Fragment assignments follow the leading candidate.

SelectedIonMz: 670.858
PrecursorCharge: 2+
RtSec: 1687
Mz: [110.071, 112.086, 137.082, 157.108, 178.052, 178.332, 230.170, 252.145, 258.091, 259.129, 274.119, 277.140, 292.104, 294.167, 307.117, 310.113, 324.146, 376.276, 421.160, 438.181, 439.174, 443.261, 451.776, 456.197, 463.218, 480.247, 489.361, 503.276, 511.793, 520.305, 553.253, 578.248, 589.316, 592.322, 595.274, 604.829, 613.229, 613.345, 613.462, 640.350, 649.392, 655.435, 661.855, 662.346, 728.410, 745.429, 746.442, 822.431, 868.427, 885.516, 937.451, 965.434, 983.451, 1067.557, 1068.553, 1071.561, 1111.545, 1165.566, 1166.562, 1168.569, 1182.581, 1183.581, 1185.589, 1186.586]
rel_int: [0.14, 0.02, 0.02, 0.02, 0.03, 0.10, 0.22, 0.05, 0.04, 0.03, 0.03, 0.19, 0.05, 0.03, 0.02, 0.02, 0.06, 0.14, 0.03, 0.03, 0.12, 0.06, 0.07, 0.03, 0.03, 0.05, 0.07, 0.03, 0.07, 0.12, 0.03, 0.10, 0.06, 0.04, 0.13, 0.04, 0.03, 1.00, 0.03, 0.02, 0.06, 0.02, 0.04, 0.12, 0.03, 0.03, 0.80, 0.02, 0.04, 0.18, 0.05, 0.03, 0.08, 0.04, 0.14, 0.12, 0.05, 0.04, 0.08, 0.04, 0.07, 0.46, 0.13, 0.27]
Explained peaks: 376.28 = y1 +K[TMT6plex], 489.36 = y2 +L, 649.39 = y3 +C[Carbamidomethyl], 746.44 = y4 +P, 451.78 = y5++ +R, 520.31 = y6++ +H, 613.35 = y7++ +W, 439.17 = b3 +DWH, 595.27 = b4 +R, 965.43 = b7 +PC[Carbamidomethyl]L, 885.52 = y5-NH3, 443.26 = y5-NH3++, 511.79 = y6-NH3++, 604.83 = y7-NH3++, 421.16 = b3-H2O, 578.25 = b4-NH3, 274.12 = a2, 937.45 = a7, 661.86 = precursor-H2O++, 662.35 = precursor-NH3++, 258.09 = internal PC[Carbamidomethyl], 294.17 = internal HR, 324.15 = internal WH, 480.25 = internal WHR, 110.07 = immonium H, 112.09 = immonium R-NH3, 230.17 = whole tag
Matches:
- DWHRPC[Carbamidomethyl]LK[TMT6plex], 0.99
Mods: carbamidomethylation on C6 and a TMT 6/10/11-plex tag on K8 | Formula: C57[13C]4H94N17[15N]O14S | Theoretical neutral mass: 1339.7022 Da | Intensity explained: 61% | Bond coverage: 7 of 7 | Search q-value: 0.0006 | Protein's organism: Homo sapiens | Neutral mass: 1339.701 Da | Residues whose order the peaks leave open: none

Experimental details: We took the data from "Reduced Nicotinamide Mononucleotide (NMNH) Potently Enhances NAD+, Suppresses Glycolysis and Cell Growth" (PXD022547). In terms of species, the sample is from Homo sapiens. Digestion protease: trypsin. MS2 spectra: HCD, acquired on Orbitrap Fusion Lumos.